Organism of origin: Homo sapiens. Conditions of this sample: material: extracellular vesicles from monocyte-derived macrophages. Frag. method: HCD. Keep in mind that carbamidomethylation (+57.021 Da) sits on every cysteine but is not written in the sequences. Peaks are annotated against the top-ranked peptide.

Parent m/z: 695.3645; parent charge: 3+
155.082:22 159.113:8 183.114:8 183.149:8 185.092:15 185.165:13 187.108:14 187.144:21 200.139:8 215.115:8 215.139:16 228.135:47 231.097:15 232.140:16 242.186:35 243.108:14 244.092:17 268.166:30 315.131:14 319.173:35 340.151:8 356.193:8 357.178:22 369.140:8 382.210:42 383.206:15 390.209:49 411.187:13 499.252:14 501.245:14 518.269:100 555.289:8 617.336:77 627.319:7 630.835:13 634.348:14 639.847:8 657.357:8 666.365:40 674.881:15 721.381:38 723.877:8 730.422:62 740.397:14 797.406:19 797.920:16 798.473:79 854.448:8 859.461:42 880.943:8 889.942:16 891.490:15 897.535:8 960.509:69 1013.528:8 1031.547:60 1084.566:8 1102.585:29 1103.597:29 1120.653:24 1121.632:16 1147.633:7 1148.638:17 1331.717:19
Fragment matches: 232.140 -> y2; 319.173 -> y3; 390.209 -> y4; 518.269 -> y5; 617.336 -> y6; 730.422 -> y7; 859.461 -> y8; 960.509 -> y9; 1031.547 -> y10; 1102.585 -> y11; 228.135 -> b2; 357.178 -> b3; 499.252 -> b5; 627.319 -> b7; 740.397 -> b8; 854.448 -> b9; 215.115 -> y2-NH3; 501.245 -> y5-NH3; 1013.528 -> y10-H2O; 1084.566 -> y11-H2O; 340.151 -> b3-NH3; 411.187 -> b4-NH3; 200.139 -> a2; 231.097 -> TE internal; 243.108 -> NQ internal; 244.092 -> NE internal; 315.131 -> NEA internal; 356.193 -> LNQ internal; 1103.597 -> y11 iso1
Possible sequences:
  LNEAAAGLNQAATELVQASRG, 0.99
Elemental formula: C86H146N28O32
Mass error: +2.8 ppm
Source protein: Talin-1 (TLN1, Q9Y490)
Measured neutral mass: 2083.072 Da